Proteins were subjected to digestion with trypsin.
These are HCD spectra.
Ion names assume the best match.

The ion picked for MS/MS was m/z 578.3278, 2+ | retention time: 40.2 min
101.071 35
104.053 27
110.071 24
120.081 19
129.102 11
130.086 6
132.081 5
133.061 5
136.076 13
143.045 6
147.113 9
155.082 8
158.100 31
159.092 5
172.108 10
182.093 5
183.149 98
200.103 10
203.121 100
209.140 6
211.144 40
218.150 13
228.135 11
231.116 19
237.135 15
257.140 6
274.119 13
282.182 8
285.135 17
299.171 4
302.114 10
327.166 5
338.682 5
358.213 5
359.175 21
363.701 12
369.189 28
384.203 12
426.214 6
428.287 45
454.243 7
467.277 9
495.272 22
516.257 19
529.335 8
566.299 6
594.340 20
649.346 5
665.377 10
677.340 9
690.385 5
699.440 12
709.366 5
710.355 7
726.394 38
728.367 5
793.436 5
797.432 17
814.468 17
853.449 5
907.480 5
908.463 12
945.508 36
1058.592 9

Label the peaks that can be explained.
y1 (147.113), y2 (218.150), y4 (428.287), y5 (529.335), y7 (699.440), y8 (814.468), y9 (945.508), y10 (1058.592), b2 (211.144), b7 (728.367), y1-H2O (129.102), y1-NH3 (130.086), b7-H2O (710.355), a2 (183.149), PIA internal (282.182), M immonium (104.053)

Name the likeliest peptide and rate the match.
PIMDGLTPIAK
Assignment confidence: very high, 99%
Alternatives: none close

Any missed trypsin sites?
The peptide contains none.

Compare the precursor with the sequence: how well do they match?
The error is +3.6 ppm, given a calculated m/z of 578.3257.